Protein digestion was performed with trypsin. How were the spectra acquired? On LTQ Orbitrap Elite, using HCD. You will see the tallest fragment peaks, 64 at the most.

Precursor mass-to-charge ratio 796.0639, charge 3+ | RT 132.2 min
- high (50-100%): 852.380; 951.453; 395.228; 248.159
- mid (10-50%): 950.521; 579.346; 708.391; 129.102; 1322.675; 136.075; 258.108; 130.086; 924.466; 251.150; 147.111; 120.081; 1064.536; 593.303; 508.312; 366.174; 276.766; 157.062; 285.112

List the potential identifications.
LHDINSDGVLDEQELEALFTK
How sure: near certain

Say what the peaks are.
852.380: b8, 951.453: b9, 395.228: y3, 248.159: y2, 950.521: y8, 579.346: y5, 708.391: y6, 129.102: y1-H2O, 258.108: internal-EQ, 130.086: y1-NH3, 251.150: b2, 147.111: y1, 120.081: Imm-F, 1064.536: b10, 593.303: b5, 508.312: y4, 366.174: b3

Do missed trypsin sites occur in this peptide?
No site was missed.

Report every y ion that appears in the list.
y1, y2, y3, y4, y5, y6 and y8.

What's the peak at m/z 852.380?
The ion at m/z 852.380 is b8, corresponding to the first 8 residues (LHDINSDG), charge 1+.